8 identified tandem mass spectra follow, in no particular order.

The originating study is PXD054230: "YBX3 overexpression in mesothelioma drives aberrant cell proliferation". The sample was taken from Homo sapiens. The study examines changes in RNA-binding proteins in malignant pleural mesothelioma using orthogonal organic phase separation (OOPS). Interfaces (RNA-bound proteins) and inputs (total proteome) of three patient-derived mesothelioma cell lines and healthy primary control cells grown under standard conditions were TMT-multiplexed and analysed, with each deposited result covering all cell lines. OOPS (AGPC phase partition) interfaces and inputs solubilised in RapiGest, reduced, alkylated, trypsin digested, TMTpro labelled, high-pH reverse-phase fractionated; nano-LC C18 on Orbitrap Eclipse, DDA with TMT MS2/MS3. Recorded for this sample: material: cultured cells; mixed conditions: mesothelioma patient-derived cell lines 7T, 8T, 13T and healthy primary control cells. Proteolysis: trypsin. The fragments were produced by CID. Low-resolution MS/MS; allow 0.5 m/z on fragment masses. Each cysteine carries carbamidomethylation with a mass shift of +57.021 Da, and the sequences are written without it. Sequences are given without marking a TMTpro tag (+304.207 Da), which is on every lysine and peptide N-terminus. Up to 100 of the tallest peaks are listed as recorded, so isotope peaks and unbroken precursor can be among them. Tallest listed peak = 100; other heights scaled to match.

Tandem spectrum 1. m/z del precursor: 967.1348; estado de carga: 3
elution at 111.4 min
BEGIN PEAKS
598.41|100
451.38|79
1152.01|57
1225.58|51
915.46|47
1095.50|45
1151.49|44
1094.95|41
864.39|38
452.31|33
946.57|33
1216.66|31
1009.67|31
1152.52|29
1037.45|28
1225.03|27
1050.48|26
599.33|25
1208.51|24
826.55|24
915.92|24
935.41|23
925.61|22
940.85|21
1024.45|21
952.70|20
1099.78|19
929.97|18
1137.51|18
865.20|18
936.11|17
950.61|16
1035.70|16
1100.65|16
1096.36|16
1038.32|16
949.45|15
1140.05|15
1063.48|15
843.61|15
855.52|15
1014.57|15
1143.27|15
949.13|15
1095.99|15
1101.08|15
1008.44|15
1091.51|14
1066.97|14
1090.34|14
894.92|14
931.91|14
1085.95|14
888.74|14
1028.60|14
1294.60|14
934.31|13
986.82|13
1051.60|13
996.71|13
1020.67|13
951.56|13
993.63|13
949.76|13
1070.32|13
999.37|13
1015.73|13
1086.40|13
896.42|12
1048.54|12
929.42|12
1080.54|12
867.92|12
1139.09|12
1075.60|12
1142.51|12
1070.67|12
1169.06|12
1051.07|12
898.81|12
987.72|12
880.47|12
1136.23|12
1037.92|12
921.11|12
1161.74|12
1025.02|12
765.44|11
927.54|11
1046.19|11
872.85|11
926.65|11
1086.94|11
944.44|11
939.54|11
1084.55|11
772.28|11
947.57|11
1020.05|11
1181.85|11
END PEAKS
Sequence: FSPEVWDETCNCMLDIFK
ID confidence: almost certain, 99%
Other candidates: none
Matched intensity: 31%
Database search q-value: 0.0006
Matched peaks:
598.41: y2+
451.38: y1+
1152.01: b16++
915.46: b12++
1094.95: b15++
864.39: b5+
1009.67: y13-H2O++
1037.45: b14++
1225.03: b17++ or y17++
599.33: y2+ 13C
826.55: y4+
925.61: y12++
865.20: b5+ 13C
1294.60: b8+
867.92: y11++
1070.67: y6+
765.44: b4+
939.54: y5+

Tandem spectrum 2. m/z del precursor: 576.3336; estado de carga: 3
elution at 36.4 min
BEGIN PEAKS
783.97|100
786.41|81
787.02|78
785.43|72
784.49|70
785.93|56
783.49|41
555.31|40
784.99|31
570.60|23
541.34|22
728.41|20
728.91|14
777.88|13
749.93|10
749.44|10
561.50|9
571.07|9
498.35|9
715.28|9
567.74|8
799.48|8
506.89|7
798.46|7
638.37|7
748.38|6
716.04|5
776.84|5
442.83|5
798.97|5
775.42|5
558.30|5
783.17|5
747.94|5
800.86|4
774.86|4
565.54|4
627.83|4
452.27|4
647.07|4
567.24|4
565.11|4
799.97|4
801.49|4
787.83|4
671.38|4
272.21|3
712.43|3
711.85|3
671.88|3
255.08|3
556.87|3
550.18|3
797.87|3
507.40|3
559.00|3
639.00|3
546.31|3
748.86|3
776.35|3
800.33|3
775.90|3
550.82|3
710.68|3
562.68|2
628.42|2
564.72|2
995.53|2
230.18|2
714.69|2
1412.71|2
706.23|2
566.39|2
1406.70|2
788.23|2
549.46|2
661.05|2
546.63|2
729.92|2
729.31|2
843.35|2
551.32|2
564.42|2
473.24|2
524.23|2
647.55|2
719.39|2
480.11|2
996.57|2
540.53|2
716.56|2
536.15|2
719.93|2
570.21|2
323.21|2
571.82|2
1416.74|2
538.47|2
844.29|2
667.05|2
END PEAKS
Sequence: FKQQNSNPR
ID confidence: highly likely, 90%
Other candidates: none
Matched intensity: 9%
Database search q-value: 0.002
Matched peaks:
570.60: p-H2O+++
728.41: b7++
571.07: b4++
715.28: y6+
638.37: y8++
627.83: b5++
452.27: b1+
671.38: b6++
272.21: y2+
843.35: y7+
473.24: y4+

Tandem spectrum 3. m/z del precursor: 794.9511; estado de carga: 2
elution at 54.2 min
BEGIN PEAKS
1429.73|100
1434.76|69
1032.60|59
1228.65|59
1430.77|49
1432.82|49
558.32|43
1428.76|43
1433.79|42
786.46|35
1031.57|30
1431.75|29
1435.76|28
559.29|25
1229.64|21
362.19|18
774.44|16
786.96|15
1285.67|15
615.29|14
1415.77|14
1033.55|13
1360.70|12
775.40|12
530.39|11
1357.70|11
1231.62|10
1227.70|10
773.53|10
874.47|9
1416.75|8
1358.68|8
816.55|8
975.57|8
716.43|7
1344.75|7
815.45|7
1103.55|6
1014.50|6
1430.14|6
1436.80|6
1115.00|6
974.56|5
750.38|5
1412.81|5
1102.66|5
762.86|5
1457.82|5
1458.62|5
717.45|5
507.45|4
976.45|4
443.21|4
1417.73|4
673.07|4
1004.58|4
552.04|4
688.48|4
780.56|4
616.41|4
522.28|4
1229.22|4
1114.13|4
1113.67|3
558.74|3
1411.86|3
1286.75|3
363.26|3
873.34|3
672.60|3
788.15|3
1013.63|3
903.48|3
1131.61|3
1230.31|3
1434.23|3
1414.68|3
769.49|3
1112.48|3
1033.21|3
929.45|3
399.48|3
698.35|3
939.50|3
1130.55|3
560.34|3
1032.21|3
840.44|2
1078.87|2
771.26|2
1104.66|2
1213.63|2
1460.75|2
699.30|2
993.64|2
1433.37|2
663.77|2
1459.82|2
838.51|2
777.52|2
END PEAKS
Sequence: GPVGTVSEAQLAR
ID confidence: almost certain, 99%
Other candidates: none
Matched intensity: 17%
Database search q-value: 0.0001
Matched peaks:
558.32: y5+ or b3+
1031.57: y10+ or b8+
362.19: b1+
774.44: y7+
615.29: b4+
530.39: a3+
1227.70: y12+
874.47: a7+
716.43: b5+
815.45: b6+
974.56: y9+
1102.66: b9+
688.48: a5+
616.41: b4+ 13C
1113.67: y11-NH3+
363.26: b1+ 13C
1414.68: b12+
698.35: b5-H2O+
1130.55: y11+
1213.63: b10-NH3+

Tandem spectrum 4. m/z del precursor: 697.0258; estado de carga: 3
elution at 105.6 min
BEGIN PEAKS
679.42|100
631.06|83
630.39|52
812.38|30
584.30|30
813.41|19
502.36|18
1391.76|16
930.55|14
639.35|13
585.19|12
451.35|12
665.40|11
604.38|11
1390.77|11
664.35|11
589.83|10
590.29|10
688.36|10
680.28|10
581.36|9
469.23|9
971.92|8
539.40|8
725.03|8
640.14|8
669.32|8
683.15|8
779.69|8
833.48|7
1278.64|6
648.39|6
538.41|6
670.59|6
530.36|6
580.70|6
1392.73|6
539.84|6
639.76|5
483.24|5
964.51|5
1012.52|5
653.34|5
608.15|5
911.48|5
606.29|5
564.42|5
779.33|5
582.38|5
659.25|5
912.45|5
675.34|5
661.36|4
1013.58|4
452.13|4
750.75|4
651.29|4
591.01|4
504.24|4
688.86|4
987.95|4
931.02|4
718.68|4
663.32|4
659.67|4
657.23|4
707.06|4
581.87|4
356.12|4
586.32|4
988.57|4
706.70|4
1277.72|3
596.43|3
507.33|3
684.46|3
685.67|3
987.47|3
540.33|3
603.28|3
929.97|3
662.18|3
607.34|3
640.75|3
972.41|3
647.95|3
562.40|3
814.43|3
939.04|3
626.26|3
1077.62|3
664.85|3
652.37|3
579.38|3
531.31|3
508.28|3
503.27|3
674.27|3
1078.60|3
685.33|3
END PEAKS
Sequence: GNEDIMITVIPEEIDP
ID confidence: highly likely, 90%
Other candidates: none
Matched intensity: 26%
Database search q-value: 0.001
Matched peaks:
630.39: b9-H2O++
812.38: y7+
584.30: y5-H2O+
813.41: y7+ 13C
639.35: b9++
585.19: y5-H2O+ 13C
1390.77: b10+
589.83: b8++
539.40: b7++
833.48: b5+
964.51: b6+
1012.52: y9+
911.48: y8+
1013.58: y9+ 13C
1277.72: b9+
1077.62: b7+

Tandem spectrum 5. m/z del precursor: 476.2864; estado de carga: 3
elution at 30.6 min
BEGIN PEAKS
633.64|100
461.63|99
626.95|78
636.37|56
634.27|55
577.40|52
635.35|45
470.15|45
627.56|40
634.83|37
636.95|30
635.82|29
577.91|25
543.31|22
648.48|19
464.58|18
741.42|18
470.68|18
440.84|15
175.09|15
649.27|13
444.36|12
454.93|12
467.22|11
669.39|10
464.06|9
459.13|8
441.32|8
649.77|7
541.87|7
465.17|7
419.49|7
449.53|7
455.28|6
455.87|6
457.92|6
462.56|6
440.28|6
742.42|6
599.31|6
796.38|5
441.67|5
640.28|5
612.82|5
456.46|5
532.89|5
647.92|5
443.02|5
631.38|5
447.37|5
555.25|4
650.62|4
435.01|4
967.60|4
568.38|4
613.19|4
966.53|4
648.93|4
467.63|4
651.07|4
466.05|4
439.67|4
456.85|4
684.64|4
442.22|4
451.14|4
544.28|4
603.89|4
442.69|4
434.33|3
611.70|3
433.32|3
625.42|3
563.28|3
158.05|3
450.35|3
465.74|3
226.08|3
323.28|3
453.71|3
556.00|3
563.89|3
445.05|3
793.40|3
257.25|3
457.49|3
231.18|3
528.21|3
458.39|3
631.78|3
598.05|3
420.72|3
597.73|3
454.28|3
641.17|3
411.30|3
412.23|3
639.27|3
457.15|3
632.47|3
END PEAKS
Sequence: RPQPTPTAVR
ID confidence: almost certain, 98%
Other candidates: none
Matched intensity: 19%
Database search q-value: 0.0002
Matched peaks:
626.95: b9++
577.40: b8++
543.31: y5+
741.42: y7+
470.68: p-H2O+++
175.09: y1+
669.39: b3-NH3+
742.42: y7+ 13C
966.53: y9+
544.28: y5+ 13C
433.32: a1+

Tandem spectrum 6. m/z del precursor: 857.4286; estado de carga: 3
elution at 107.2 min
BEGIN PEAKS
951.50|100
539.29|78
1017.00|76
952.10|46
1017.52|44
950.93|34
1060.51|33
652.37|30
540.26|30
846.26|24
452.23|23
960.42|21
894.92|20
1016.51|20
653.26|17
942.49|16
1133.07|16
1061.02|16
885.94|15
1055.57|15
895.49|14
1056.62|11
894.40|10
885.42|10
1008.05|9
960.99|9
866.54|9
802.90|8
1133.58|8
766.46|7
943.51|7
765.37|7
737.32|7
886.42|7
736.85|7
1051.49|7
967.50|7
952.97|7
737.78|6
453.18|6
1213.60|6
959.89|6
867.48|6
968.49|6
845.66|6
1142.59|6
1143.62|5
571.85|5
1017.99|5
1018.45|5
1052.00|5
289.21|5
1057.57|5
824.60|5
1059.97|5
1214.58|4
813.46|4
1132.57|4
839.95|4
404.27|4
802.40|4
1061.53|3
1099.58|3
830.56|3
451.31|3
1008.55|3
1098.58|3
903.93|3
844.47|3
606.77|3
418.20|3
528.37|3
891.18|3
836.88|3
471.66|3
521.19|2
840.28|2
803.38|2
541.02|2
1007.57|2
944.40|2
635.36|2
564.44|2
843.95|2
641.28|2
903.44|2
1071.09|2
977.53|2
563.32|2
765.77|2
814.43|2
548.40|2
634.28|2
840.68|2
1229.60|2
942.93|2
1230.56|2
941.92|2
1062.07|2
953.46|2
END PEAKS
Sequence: VFDFELSSQDMTTLLSYNR
ID confidence: almost certain, 99%
Other candidates: none
Matched intensity: 45%
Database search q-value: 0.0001
Matched peaks:
539.29: y4+
1017.00: b15++
950.93: b14-H2O++
1060.51: b16++
652.37: y5+
540.26: y4+ 13C
452.23: y3+
960.42: b14++
653.26: y5+ 13C
942.49: b5+
1055.57: b6+
1056.62: b6+ 13C
894.40: b13-H2O++
866.54: y7+
765.37: y6+
967.50: y8+
453.18: y3+ 13C
1213.60: y10+
867.48: y7+ 13C
1142.59: b7+
289.21: y2+
1214.58: y10+ 13C
813.46: b4+
404.27: b1+
1098.58: y9+
635.36: y5-NH3+
814.43: b4+ 13C
1229.60: b8+
1230.56: b8+ 13C

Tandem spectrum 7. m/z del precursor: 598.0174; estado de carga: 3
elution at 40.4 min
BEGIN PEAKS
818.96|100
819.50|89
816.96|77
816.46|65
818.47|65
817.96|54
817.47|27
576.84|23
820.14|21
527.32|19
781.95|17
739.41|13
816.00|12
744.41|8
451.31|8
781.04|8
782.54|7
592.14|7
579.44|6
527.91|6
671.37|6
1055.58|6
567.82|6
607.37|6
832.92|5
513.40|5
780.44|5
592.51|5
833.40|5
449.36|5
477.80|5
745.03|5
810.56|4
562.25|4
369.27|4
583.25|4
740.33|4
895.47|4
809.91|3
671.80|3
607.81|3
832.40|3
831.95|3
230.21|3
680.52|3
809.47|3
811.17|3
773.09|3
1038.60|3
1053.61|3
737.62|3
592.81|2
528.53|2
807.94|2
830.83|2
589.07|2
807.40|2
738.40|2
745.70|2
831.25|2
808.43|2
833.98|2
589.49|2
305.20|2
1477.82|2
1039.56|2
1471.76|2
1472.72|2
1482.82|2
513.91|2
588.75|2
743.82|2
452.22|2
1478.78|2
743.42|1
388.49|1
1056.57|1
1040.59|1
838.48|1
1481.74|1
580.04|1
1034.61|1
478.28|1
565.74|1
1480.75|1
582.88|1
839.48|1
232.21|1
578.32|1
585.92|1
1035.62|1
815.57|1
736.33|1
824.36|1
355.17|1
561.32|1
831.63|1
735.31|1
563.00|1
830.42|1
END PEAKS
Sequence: KCGVCQK
ID confidence: highly likely, 90%
Other candidates: none
Matched intensity: 12%
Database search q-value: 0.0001
Matched peaks:
527.32: b4++
739.41: y3+
451.31: y1+
592.14: p-H2O+++
579.44: y2+
671.37: b6++
1055.58: y6+
607.37: b5++
449.36: b2++
477.80: b3++
369.27: b1++
740.33: y3+ 13C
895.47: y5+
1053.61: b4+
737.62: b1+
452.22: y1+ 13C
1056.57: y6+ 13C

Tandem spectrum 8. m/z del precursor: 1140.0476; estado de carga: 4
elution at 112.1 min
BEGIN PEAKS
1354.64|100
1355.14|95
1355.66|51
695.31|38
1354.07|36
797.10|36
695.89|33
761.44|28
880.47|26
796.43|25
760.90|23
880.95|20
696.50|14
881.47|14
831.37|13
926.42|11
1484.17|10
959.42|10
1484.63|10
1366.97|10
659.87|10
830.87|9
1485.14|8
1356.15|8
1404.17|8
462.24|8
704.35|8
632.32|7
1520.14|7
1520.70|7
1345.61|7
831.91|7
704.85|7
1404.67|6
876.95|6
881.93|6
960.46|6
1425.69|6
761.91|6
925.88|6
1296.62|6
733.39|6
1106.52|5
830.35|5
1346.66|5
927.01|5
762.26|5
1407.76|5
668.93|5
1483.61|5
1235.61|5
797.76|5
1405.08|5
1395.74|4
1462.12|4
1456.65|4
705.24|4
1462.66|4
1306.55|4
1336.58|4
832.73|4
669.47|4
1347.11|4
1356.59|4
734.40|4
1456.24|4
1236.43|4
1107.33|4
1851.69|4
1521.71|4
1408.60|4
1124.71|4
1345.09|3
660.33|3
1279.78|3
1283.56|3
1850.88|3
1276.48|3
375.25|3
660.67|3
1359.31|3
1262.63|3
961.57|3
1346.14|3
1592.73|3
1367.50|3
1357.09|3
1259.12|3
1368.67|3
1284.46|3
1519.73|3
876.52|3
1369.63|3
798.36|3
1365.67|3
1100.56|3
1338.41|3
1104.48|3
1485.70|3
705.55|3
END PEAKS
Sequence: NTYFEFETALACVPSPVDCQVTDLAGNEYDLTGLSTVR
ID confidence: highly likely, 90%
Other candidates: none
Matched intensity: 26%
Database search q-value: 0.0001
Matched peaks:
1354.64: y25++
796.43: b11++
760.90: b10++
926.42: b13++
1484.17: y27++
959.42: b5+
1366.97: b21++
462.24: y4+
632.32: y6+
1520.70: b10+
960.46: b5+ 13C
733.39: y7+
830.35: b4+
1336.58: b8+
1851.69: b13+ 13C
1521.71: b10+ 13C
1124.71: y10+
1850.88: b13+
375.25: y3+